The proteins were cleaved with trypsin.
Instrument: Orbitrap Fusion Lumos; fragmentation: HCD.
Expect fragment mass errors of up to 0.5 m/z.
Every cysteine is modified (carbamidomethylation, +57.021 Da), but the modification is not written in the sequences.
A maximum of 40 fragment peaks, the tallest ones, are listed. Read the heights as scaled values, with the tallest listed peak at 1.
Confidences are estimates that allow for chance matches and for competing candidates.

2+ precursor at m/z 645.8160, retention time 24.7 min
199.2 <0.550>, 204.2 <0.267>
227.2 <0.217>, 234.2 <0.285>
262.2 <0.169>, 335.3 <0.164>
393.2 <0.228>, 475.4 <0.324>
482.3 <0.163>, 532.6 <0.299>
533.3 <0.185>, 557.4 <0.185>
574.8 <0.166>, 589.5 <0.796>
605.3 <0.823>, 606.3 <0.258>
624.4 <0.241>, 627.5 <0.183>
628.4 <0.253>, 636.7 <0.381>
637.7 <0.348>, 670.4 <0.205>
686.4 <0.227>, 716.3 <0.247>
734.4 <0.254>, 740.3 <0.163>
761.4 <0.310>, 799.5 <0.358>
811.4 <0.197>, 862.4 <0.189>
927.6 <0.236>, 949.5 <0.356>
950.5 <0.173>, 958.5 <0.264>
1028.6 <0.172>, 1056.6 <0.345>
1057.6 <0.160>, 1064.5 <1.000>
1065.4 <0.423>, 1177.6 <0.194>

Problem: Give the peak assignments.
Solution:
262.2: y2 +DK
393.2: y3 +M
605.3: y5 +PD
734.4: y6 +E
862.4: y7 +K
949.5: y8 +S
475.4: y8(2+)
1064.5: y9 +D
1177.6: y10 +L
589.5: y10(2+)
227.2: b2 +IL
557.4: b5 +DSK
686.4: b6 +E
716.3: y6-H2O
199.2: a2
636.7: p-H2O(2+)
606.3: y5 13C
950.5: y8 13C
1065.4: y9 13C

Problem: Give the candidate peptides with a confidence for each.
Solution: ILDSKEPDMDK
How sure: confident, 99%

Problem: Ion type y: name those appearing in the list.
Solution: y2, y3, y5, y6, y7, y8, y9 and y10.

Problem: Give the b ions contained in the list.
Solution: b2, b5 and b6.

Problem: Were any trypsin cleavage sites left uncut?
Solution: 1, located after K5.